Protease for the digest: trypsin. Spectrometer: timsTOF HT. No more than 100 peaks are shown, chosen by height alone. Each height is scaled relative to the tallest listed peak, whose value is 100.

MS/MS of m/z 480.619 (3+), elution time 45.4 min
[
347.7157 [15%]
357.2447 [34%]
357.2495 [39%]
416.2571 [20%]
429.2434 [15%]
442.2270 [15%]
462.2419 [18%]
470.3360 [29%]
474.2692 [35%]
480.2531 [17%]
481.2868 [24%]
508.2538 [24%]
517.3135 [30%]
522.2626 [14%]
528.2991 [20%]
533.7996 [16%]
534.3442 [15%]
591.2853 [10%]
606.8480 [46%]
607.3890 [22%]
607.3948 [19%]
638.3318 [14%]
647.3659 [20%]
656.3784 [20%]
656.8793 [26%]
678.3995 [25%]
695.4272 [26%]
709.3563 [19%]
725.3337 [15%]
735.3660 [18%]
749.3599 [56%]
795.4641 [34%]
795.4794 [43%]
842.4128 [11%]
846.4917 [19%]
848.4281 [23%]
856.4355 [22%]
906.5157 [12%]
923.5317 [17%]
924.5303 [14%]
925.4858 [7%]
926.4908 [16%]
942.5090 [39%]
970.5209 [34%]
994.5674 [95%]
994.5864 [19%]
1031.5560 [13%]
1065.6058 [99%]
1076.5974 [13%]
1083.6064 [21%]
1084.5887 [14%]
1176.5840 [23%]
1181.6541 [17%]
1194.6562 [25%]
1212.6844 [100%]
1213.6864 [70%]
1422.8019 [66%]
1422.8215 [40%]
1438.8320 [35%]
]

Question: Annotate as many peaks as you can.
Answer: 357.2495 is y3; 470.3360 is y4; 607.3948 is y5; 347.7157 is y6 2+; 795.4794 is y7; 923.5317 is y8; 994.5674 is y9; 1065.6058 is y10; 1212.6844 is y11; 606.8480 is y11 2+; 656.3784 is y12 2+; 517.3135 is b5; 970.5209 is b9; 1083.6064 is b10; 647.3659 is b12 2+; 906.5157 is y8-NH3; 1194.6562 is y11-H2O; 429.2434 is b4-NH3; 533.7996 is b10-NH3 2+; 656.8793 is y12 2+ M+1; 924.5303 is y8 M+1; 1213.6864 is y11 M+1

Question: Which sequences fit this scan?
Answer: KVFAAQTSHLPLK
P(correct): 0.99

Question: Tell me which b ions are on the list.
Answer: b5, b9, b10 and b12.

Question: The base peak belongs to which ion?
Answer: At m/z 1212.6844 the ion is y11, which denotes the last 11 residues (FAAQTSHLPLK), charge 1+.

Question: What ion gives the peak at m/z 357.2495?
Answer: It is y3 at m/z 357.2495: the last 3 residues (PLK), charge 1+.

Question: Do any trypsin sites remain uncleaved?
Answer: Uncut after K1; total 1.